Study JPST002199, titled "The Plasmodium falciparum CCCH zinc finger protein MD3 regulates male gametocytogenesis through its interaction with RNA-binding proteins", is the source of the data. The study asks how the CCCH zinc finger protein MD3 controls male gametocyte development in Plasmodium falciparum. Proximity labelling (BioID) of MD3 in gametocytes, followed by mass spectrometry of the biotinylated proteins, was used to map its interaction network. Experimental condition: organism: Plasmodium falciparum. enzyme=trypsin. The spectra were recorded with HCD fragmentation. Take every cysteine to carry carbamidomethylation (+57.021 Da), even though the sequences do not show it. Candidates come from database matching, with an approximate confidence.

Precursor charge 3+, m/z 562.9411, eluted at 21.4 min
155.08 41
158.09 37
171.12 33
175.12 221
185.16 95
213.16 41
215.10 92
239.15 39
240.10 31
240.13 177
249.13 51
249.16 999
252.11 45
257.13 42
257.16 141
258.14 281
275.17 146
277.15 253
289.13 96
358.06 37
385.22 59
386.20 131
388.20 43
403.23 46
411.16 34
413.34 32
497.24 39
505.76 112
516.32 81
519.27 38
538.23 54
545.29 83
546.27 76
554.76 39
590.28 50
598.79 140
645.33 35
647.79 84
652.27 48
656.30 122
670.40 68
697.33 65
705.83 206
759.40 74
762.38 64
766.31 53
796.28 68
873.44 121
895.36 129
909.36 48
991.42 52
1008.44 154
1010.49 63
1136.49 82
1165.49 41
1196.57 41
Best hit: YLVDADHNNELQQK
How sure: confident
Mods: none
Calculated mass: 1685.8009 Da
Neutral mass: 1685.801 Da
Order not fixed by the main ion series: Y1-L2, A5-D6, N9-E10, Q13-K14
Labelled peaks: a2 249.16, y2-NH3 258.14, b2 277.15, y12^2+ 705.83, y2 275.17, y2-H2O 257.16, y10^2+ 598.79, y3-NH3 386.20, y11^2+ 656.30, y7 873.44, y8^2+ 505.76, internal-LV-CO 185.16, internal-VD 215.10, y11-NH3^2+ 647.79, y4 516.32, y6 759.40, y3-H2O 385.22, y3 403.23, internal-HN 252.11, internal-LV 213.16, y10 1196.57, y9-NH3^2+ 554.76, y8-NH3^2+ 497.24